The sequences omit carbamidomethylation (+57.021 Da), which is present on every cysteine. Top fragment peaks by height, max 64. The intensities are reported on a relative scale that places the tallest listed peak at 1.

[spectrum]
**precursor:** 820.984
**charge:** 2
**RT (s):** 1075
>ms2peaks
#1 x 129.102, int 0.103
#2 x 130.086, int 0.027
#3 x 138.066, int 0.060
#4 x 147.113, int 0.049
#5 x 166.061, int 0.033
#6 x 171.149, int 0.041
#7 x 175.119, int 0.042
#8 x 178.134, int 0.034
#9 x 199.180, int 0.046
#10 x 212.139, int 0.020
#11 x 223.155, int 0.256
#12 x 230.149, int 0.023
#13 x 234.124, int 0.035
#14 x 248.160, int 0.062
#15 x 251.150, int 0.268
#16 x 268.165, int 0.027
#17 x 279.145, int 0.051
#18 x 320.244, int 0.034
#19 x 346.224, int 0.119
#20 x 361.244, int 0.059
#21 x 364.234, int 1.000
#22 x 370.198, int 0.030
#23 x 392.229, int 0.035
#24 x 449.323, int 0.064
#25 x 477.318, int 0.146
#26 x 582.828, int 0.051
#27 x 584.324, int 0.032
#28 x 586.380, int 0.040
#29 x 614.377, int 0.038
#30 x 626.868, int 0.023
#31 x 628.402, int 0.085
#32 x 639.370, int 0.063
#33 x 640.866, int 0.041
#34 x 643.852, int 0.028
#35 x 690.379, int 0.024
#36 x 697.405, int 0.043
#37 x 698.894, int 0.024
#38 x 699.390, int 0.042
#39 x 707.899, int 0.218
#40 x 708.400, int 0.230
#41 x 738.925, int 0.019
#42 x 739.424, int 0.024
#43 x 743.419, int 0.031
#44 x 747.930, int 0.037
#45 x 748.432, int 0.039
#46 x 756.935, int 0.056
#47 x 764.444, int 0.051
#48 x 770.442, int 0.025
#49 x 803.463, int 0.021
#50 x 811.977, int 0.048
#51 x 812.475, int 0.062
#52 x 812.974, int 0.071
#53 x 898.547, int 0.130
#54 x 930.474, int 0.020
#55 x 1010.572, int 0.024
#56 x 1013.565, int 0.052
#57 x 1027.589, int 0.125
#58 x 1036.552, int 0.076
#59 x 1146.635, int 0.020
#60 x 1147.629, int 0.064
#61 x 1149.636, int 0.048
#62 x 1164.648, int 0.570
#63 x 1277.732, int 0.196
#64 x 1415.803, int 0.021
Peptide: LLHIHENRPGILTK (confidence 0.99)
Formula: C74H125N23O19; Matched intensity: 87%; Bond coverage: 11 of 13; From protein: D-3-phosphoglycerate dehydrogenase (serA, B6EKP8); Residues: 341-354; Protein's organism: Aliivibrio salmonicida; Measured neutral mass: 1639.953 Da
Fragment annotation: 147.113 is y1, 248.160 is y2, 361.244 is y3, 628.402 is y6, 898.547 is y8, 1027.589 is y9, 1164.648 is y10, 582.828 is y10²⁺, 1277.732 is y11, 639.370 is y11²⁺, 707.899 is y12²⁺, 764.444 is y13²⁺, 364.234 is b3, 477.318 is b4, 614.377 is b5, 743.419 is b6, 1013.565 is b8, 584.324 is b10²⁺, 640.866 is b11²⁺, 697.405 is b12²⁺, 747.930 is b13²⁺, 129.102 is y1-H2O, 130.086 is y1-NH3, 230.149 is y2-H2O, 1146.635 is y10-H2O, 1147.629 is y10-NH3, 698.894 is y12-H2O²⁺, 699.390 is y12-NH3²⁺, 346.224 is b3-H2O, 1149.636 is b10-H2O, 738.925 is b13-H2O²⁺, 739.424 is b13-NH3²⁺, 199.180 is a2, 449.323 is a4, 586.380 is a5, 811.977 is precursor-H2O²⁺, 812.475 is precursor-NH3²⁺, 223.155 is internal LH-CO, 251.150 is internal LH, 268.165 is internal PGI, 708.400 is y12²⁺ iso1, 748.432 is b13²⁺ iso1, 812.974 is precursor-NH3²⁺ iso1

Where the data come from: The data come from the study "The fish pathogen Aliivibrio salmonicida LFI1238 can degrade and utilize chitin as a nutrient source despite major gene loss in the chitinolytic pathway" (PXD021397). In terms of species, the sample is from Aliivibrio salmonicida LFI1238. Experimental condition: strain: LFI1238; medium: minimal medium with 1% beta-chitin as sole carbon source; time: mid-exponential phase. Enzymatic digestion was performed using trypsin. Acquisition: HCD on Q Exactive.